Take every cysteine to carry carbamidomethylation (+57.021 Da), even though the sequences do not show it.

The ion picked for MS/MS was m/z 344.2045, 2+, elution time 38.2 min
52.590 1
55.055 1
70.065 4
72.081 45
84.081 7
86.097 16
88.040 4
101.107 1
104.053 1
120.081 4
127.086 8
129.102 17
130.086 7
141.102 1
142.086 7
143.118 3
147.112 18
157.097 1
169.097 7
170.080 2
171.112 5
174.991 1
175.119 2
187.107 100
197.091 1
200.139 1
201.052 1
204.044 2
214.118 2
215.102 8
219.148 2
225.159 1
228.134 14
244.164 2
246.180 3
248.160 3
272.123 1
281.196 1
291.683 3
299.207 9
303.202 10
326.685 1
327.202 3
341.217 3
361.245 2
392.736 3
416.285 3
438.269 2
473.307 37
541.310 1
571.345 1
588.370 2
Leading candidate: DVGLGVK - almost certain, 98%
Mods: none; Molecular formula: C30H54N8O10; Intensity explained: 78%; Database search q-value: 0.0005; Measured neutral mass: 686.394 Da; Order not shown by the fragments: D1-V2
Annotated peaks:
- y1, 147.112
- y2, 246.180
- y3, 303.202
- y4, 416.285
- y5, 473.307
- b2, 215.102
- b3, 272.123
- y1-H2O, 129.102
- y1-NH3, 130.086
- b2-H2O, 197.091
- a1, 88.040
- a2, 187.107
- internal-GL-CO, 143.118
- internal-VG, 157.097
- internal-GL, 171.112
- internal-GLG, 228.134
- internal-VGLG, 327.202
- immonium V, 72.081
- immonium K-NH3, 84.081
- immonium L/I, 86.097
- immonium K, 101.107

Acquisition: Material from Saccharomyces cerevisiae was analysed. Sample details: strain: S288c (ATCC 204508); material: tryptic digest of whole cells with spiked-in protein digests; spike-in mixture: sample 1. Digestion: trypsin. Instrument used: Q Exactive. Fragmentation used: HCD.